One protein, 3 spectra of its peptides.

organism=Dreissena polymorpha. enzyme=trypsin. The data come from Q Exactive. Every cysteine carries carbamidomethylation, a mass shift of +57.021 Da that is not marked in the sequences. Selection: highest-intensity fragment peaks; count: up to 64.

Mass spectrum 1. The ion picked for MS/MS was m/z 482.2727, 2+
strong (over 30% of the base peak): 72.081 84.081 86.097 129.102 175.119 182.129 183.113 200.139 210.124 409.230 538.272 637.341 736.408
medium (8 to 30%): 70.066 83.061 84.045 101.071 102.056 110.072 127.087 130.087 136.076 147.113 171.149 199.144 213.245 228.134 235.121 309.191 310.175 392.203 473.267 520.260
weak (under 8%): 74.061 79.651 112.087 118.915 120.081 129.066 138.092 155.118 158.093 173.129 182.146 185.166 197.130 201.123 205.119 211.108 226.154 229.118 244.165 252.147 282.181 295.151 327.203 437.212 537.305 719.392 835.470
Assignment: QVVVEPHR 99%
Matched peaks: 70.066 -> immonium P, 72.081 -> immonium V, 84.045 -> immonium E-H2O, 101.071 -> a1, 102.056 -> immonium E, 110.072 -> immonium H, 112.087 -> immonium R-NH3, 158.093 -> y1-NH3, 171.149 -> int. VV-CO, 175.119 -> y1, 199.144 -> int. VV, 200.139 -> a2, 201.123 -> int. VE-CO, 210.124 -> b2-H2O, 211.108 -> b2-NH3, 228.134 -> b2, 229.118 -> int. VE, 235.121 -> int. PH, 295.151 -> y2-NH3, 309.191 -> b3-H2O, 310.175 -> b3-NH3, 327.203 -> b3, 392.203 -> y3-NH3, 409.230 -> y3, 473.267 -> precursor-H2O^2, 520.260 -> y4-H2O, 537.305 -> b5-H2O, 538.272 -> y4, 637.341 -> y5, 736.408 -> y6

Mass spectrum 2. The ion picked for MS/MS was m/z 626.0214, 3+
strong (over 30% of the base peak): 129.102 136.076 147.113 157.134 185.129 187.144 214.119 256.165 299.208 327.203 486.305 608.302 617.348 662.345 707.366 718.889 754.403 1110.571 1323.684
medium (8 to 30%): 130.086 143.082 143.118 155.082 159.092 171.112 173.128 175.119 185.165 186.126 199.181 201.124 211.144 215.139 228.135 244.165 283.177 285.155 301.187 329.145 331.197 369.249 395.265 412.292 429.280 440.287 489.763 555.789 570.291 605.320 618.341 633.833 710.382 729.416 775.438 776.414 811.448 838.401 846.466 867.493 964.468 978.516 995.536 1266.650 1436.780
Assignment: LAAAILGGVDQIHMGPGKK 99%
Matched peaks: 129.102 -> y1-H2O, 130.086 -> y1-NH3, 143.082 -> int. AA, 143.118 -> int. LG-CO, 147.113 -> y1, 155.082 -> int. GP, 157.134 -> a2, 171.112 -> int. LG, 185.129 -> b2, 186.126 -> int. GK, 214.119 -> int. AAA, 228.135 -> int. LGG, 256.165 -> b3, 283.177 -> int. PGK, 299.208 -> a4, 327.203 -> b4, 329.145 -> int. GGVD, 369.249 -> int. AAIL, 412.292 -> a5, 429.280 -> y4, 440.287 -> b5, 486.305 -> y5, 489.763 -> y9-NH3^2, 555.789 -> y10^2, 605.320 -> y11^2, 617.348 -> y6, 633.833 -> y12^2, 662.345 -> y13^2, 710.382 -> y14-NH3^2, 718.889 -> y14^2, 754.403 -> y7, 775.438 -> y15^2, 846.466 -> y17^2, 867.493 -> y8, 978.516 -> y9-NH3, 995.536 -> y9, 1110.571 -> y10, 1266.650 -> y12, 1323.684 -> y13, 1436.780 -> y14

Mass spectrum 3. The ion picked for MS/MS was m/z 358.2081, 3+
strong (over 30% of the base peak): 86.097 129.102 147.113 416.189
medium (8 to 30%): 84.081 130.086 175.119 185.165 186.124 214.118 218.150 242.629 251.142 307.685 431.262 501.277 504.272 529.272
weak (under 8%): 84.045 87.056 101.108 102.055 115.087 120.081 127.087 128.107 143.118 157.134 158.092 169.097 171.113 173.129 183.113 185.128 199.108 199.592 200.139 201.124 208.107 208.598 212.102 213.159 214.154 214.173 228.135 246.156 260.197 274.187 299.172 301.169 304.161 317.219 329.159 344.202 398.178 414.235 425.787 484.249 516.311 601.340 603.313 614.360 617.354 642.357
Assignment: SGRDLINVAK 99%
Matched peaks: 84.081 -> immonium K-NH3, 86.097 -> immonium L/I, 87.056 -> immonium N, 101.108 -> immonium K, 129.102 -> y1-H2O, 130.086 -> y1-NH3, 143.118 -> int. VA-CO, 147.113 -> y1, 171.113 -> int. VA, 186.124 -> int. NV-CO, 199.592 -> b4-H2O^2, 200.139 -> y2-H2O, 201.124 -> y2-NH3, 208.598 -> b4^2, 214.118 -> int. NV, 218.150 -> y2, 228.135 -> int. IN, 317.219 -> y3, 329.159 -> int. GRD, 398.178 -> b4-H2O, 414.235 -> y4-NH3, 416.189 -> b4, 431.262 -> y4, 501.277 -> a5, 529.272 -> b5, 614.360 -> a6, 642.357 -> b6

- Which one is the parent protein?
  rRNA 2'-O-methyltransferase fibrillarin (DPMN_058230, A0A9D4HF98).

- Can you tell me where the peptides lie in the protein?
  QVVVEPHR (112-119), LAAAILGGVDQIHMGPGKK (171-189), SGRDLINVAK (223-232).

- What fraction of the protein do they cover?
  Out of 346 residues, 37; that is 11%.